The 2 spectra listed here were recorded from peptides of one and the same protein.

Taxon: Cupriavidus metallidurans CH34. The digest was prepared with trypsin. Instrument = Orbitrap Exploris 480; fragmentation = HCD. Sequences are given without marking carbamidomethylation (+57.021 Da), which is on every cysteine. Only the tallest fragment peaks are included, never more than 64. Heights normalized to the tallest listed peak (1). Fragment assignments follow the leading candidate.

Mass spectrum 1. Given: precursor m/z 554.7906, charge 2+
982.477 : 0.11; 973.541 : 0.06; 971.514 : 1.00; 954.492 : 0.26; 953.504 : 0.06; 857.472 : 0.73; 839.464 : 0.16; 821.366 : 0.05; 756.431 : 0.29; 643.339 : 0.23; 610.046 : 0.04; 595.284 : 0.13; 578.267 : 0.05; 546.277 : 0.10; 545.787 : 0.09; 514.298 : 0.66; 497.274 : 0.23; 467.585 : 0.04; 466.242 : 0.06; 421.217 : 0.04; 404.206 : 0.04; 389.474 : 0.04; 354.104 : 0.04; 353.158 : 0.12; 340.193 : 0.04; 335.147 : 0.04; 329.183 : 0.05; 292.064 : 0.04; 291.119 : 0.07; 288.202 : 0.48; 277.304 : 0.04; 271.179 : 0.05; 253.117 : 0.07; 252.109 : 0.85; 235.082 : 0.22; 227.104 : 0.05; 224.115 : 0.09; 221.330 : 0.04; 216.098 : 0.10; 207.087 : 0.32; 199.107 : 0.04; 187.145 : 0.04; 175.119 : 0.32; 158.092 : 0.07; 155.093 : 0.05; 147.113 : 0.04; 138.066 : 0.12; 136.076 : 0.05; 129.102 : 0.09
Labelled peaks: 175.119: y1, 288.202: y2, 514.298: y4, 643.339: y5, 756.431: y6, 857.472: y7, 971.514: y8, 252.109: b2, 353.158: b3, 466.242: b4, 595.284: b5, 821.366: b7, 158.092: y1-NH3, 271.179: y2-NH3, 497.274: y4-NH3, 839.464: y7-H2O, 953.504: y8-H2O, 954.492: y8-NH3, 235.082: b2-NH3, 335.147: b3-H2O, 224.115: a2, 545.787: precursor-H2O²⁺, 546.277: precursor-NH3²⁺, 199.107: internal-EP-CO, 216.098: internal-NT, 227.104: internal-EP, 329.183: internal-NTI
Candidates, best first:
1. HNTIEPELR, almost certain

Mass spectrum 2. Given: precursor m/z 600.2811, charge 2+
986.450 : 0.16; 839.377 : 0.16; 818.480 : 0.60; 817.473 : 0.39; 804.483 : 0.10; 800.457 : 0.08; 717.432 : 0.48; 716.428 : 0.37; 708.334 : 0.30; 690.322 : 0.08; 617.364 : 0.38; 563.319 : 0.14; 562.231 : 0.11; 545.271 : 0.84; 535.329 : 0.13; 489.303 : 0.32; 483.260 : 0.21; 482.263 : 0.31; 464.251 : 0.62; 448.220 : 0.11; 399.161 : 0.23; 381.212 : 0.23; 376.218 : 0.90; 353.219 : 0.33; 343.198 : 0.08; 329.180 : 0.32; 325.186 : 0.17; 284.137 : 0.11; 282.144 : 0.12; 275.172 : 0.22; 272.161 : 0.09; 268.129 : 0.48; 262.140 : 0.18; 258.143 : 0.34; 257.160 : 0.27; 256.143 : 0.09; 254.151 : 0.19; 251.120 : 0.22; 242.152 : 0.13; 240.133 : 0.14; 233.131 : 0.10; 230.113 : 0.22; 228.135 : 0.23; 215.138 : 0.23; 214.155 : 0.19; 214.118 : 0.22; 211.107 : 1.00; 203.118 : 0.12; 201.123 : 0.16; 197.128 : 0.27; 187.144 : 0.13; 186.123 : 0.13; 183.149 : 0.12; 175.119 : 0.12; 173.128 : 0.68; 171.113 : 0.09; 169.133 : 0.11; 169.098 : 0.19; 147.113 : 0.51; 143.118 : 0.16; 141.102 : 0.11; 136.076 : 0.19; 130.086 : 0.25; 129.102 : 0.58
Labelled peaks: 147.113: y1, 262.140: y2, 448.220: y3, 545.271: y4, 708.334: y5, 839.377: y6, 986.450: y7, 214.118: b3, 129.102: y1-H2O, 130.086: y1-NH3, 690.322: y5-H2O, 186.123: a3, 136.076: immonium Y
Candidates, best first:
1. GGVFMYPWDK, almost certain

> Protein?
Fructose-1,6-bisphosphatase class 1 1 (fbp1, Q1LQ15).

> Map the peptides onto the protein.
HNTIEPELR (17-25), GGVFMYPWDK (257-266).

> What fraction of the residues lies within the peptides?
They account for 19 of the protein's 338 residues (6%).